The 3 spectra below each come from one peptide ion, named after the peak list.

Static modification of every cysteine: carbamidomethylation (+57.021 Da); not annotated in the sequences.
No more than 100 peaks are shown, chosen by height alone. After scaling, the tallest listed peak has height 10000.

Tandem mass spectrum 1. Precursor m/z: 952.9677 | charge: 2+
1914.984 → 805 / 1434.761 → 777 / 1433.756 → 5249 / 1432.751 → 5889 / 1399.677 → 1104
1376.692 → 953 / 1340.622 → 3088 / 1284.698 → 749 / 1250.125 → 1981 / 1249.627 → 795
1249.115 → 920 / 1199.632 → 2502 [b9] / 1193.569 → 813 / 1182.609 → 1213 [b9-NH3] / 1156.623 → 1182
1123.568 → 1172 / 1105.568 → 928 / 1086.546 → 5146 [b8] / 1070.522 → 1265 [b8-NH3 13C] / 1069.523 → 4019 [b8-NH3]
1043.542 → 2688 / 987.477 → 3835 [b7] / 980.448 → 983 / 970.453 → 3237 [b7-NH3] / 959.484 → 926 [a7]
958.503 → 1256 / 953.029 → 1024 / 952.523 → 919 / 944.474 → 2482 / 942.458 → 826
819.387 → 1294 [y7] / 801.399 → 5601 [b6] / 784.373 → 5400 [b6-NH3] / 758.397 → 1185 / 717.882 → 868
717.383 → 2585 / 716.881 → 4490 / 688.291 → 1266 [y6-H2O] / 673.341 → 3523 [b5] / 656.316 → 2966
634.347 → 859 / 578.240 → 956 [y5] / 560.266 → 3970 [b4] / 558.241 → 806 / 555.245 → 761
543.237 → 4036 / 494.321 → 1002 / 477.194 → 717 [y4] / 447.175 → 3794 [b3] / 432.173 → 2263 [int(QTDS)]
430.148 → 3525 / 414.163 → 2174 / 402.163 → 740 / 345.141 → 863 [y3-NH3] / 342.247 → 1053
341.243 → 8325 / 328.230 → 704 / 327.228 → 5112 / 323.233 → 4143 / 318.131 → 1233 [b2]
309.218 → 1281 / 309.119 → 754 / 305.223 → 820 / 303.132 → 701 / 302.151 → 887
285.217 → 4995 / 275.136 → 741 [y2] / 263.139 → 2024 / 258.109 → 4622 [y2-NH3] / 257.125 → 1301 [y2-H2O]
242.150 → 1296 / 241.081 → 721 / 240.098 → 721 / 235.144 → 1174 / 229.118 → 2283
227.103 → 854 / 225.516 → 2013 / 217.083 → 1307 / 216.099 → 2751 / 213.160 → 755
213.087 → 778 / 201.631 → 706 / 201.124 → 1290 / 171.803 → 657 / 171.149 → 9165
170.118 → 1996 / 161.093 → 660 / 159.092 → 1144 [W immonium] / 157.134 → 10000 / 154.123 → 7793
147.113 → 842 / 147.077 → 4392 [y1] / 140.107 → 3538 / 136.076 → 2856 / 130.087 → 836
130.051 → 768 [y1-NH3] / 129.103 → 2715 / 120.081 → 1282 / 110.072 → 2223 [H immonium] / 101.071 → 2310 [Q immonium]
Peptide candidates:
* (+43.01)-HHEILQWVLQTDSQQ	90%
Neutral mass: 1903.921 Da

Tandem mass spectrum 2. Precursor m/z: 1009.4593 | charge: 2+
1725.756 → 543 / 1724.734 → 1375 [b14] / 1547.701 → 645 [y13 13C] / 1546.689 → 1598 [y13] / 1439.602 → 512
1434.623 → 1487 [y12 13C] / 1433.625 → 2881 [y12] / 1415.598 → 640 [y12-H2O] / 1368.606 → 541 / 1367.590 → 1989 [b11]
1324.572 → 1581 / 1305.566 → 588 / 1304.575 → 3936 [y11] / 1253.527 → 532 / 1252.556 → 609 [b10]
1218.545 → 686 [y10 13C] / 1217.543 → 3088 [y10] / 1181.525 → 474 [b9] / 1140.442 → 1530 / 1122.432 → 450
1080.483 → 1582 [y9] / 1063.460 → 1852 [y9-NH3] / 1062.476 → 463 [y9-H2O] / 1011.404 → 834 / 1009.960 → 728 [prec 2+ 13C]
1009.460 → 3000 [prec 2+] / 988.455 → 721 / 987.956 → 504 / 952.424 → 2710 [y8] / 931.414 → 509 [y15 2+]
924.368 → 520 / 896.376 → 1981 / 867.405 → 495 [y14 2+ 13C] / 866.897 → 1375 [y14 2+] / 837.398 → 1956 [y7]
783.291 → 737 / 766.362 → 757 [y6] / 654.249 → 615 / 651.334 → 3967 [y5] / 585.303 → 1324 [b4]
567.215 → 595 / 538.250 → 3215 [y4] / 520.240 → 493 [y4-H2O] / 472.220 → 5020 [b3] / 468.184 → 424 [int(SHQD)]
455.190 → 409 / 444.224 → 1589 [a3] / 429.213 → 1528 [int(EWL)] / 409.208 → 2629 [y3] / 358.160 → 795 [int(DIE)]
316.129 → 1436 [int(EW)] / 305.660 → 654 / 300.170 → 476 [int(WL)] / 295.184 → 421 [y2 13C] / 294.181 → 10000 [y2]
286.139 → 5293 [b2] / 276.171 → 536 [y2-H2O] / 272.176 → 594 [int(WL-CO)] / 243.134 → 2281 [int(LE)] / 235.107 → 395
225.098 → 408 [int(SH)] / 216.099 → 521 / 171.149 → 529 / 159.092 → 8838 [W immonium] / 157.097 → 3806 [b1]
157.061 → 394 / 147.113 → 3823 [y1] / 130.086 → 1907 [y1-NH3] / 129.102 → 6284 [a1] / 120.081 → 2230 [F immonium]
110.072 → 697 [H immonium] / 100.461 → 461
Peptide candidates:
* (+43.01)-IEWLESHQDADIEDFK	90%
Neutral mass: 2016.904 Da

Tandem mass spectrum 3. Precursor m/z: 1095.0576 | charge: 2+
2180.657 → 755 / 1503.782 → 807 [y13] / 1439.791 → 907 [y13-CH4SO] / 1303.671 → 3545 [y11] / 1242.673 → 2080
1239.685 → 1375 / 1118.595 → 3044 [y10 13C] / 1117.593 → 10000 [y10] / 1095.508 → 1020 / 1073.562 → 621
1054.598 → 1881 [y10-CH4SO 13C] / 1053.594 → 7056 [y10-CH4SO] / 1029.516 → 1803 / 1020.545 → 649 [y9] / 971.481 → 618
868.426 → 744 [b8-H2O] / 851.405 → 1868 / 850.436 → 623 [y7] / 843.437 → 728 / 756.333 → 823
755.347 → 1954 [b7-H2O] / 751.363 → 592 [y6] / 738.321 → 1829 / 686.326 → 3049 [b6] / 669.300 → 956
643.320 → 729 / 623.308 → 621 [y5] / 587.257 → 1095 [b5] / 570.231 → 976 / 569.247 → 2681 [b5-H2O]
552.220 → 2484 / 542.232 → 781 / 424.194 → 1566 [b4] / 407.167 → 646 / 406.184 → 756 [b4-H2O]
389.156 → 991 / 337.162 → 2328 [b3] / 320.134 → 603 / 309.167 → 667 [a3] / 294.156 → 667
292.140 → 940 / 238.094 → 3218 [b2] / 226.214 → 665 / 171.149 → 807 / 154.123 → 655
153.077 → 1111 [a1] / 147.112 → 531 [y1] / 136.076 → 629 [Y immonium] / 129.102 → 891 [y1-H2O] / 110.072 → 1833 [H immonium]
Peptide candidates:
* (+43.01)-HGVSYVSLWPGLVQTEM(+15.99)VK	90%
Neutral mass: 2188.101 Da

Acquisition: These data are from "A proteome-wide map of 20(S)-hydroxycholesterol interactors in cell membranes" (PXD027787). Species sampled: Mus musculus. A biotinylated, photoreactive chemoproteomics probe mimicking the osteogenic oxysterol 20(S)-hydroxycholesterol was used to map its protein interactors in membranes of living mouse fibroblasts. Probe pulldowns with competition by 20(S)-hydroxycholesterol and related sterols were quantified by TMT multiplexing or label-free analysis. Sample conditions: strain: NIH3T3; material: cell lysate; extract: biotinylated 20(S)-hydroxycholesterol probe pulldown. The digestion used trypsin. Fragmentation used: HCD.